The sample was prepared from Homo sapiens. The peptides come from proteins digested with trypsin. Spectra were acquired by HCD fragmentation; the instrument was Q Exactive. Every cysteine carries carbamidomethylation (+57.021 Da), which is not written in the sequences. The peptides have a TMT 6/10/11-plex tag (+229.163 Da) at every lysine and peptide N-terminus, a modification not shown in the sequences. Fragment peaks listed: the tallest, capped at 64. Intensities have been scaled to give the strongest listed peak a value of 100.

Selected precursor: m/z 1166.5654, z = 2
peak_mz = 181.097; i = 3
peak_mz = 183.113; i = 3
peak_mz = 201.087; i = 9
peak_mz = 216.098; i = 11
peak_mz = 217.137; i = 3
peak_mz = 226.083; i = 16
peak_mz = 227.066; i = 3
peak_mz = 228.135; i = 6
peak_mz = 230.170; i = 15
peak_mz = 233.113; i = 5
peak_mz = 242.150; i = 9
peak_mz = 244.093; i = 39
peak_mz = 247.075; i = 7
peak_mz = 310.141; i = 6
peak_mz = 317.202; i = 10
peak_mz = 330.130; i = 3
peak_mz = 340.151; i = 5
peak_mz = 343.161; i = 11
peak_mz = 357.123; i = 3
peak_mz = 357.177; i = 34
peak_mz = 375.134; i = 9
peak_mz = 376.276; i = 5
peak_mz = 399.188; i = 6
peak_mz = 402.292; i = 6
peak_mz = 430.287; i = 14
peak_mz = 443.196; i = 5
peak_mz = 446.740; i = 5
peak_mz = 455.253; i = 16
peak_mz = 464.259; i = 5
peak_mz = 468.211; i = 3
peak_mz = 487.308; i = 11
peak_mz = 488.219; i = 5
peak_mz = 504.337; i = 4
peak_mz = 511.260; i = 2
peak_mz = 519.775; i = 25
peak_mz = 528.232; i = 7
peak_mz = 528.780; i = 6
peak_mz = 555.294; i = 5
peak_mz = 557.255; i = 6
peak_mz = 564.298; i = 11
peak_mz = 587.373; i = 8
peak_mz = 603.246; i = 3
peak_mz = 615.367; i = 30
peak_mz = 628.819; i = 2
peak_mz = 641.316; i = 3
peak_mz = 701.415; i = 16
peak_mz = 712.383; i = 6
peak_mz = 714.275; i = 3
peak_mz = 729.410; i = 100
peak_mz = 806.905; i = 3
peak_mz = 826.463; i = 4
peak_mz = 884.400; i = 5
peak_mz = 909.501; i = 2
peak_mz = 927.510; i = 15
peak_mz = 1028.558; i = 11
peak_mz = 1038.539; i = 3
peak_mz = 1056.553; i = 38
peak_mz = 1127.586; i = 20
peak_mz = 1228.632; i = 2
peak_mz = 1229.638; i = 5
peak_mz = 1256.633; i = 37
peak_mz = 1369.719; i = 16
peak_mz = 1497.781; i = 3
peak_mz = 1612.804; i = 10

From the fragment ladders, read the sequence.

Precursor m/z = 1166.5654, charge = 2+, neutral mass = 2331.116 Da.

b series (read from the N-terminus; start 1.007, a proton):
b1 317.202: +316.195 = S with the terminal +229.16
b2 430.287: +113.085 = L/I
b3 487.308: +57.021 = G
b4 615.367: +128.059 = Q
b5 729.410: +114.043 = N
b6 826.463: +97.053 = P
b7 927.510: +101.047 = T
b8 1056.553: +129.043 = E
b9 1127.586: +71.033 = A
b10 1256.633: +129.047 = E
b11 1369.719: +113.086 = L/I
b12 1497.781: +128.062 = Q
b13 1612.804: +115.023 = D
Remaining mass between the last b ion and MH+ - H2O: 701.31 = a gap of unknown composition

What the steps support is SLGQNPTEAELQD{701.31}; they leave the rest open. L is written for L/I.

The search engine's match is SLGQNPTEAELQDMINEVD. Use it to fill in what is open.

- MINEVD: calculated 701.305, observed 701.31
Calculated mass 2331.110 Da; observed 2331.116 Da.

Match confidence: confident
Ions assigned:
201.087 internal EA
216.098 internal QD-CO
228.135 internal IN
230.170 tag ion
233.113 y2
242.150 internal LQ
244.093 internal QD
247.075 internal DM
317.202 b1
330.130 internal EAE
343.161 internal NEV
357.177 internal LQD
375.134 internal QDM
399.188 internal PTEA
402.292 a2
430.287 b2
487.308 b3
488.219 internal LQDM
528.232 internal PTEAE
587.373 a4
615.367 b4
641.316 internal PTEAEL
701.415 a5
712.383 b5-NH3
729.410 b5
826.463 b6
909.501 b7-H2O
927.510 b7
1028.558 a8
1038.539 b8-H2O
1056.553 b8
1127.586 b9
1228.632 a10
1256.633 b10
1369.719 b11
1497.781 b12
1612.804 b13